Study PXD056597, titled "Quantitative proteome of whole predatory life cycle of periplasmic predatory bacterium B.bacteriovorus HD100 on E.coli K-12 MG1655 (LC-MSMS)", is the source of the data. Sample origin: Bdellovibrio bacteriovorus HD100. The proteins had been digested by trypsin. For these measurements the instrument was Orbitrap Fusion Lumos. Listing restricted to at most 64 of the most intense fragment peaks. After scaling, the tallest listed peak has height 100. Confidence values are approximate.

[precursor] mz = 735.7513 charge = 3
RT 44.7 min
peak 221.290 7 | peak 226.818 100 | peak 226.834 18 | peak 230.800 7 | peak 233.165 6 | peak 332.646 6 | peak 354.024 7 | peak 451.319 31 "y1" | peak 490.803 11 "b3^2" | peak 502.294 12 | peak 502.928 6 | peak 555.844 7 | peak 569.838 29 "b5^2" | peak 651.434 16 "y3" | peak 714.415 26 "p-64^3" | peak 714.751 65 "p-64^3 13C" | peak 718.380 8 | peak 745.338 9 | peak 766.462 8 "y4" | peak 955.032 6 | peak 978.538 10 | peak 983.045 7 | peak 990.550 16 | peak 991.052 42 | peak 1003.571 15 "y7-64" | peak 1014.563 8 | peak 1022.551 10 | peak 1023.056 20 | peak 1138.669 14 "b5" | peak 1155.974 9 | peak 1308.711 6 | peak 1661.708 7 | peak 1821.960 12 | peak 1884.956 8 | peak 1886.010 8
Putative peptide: [TMTpro]-K[TMTpro]NEASPGM[Oxidation]DSLK[TMTpro] (90%)
PTMs: a TMTpro tag on the N-terminus, a TMTpro tag on K1, oxidation on M8 and a TMTpro tag on K12; Elemental formula: C76[13C]21H164N18[15N]6O30S; Calculated monoisotopic mass: 2204.2293 Da; Precursor error: +1.3 ppm; Matched intensity: 37%; Source protein: Outer membrane protein beta-barrel domain-containing protein (Bd1815, Q6MM32); Residues: 154-165; Species: Bdellovibrio bacteriovorus; Observed mass: 2204.232 Da; Order not shown by the fragments: K1-E3, A4-S5, P6-M8, S10-L11